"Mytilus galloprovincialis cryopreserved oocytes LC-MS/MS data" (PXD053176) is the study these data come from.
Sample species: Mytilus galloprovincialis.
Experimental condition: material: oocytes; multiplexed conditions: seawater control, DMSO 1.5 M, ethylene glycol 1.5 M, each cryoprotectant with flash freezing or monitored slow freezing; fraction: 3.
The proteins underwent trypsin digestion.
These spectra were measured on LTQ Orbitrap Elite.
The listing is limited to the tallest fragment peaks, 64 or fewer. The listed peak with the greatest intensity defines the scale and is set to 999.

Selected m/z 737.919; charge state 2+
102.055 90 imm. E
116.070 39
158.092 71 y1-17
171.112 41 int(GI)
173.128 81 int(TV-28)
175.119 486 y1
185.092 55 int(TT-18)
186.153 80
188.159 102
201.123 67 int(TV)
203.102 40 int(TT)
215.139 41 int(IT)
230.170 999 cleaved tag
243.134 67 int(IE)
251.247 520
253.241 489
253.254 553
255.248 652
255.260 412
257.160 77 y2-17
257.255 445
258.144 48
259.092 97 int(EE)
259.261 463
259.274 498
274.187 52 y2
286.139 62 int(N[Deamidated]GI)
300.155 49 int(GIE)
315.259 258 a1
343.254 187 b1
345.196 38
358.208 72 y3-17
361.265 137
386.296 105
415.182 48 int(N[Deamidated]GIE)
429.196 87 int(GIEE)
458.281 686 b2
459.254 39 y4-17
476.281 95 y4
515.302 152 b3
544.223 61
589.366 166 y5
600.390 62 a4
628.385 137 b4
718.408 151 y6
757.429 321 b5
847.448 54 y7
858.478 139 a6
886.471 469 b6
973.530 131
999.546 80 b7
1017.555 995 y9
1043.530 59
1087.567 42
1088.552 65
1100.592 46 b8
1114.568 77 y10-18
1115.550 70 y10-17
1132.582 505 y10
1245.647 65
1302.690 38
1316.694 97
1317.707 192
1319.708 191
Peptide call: [TMT6plex]-LN[Deamidated]GIEEITTVR - firm, 99%
Chemical formula: C61[13C]4H112N15[15N]O22
Theoretical neutral mass: 1473.8242 Da
Backbone bonds with an ion: 10 of 10
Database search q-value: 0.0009
Protein match: Uncharacterized protein (MGAL_10B092382B, A0A8B6HP92)
Position in protein: 886-896
Neutral mass: 1473.823 Da
Order taken from the database: none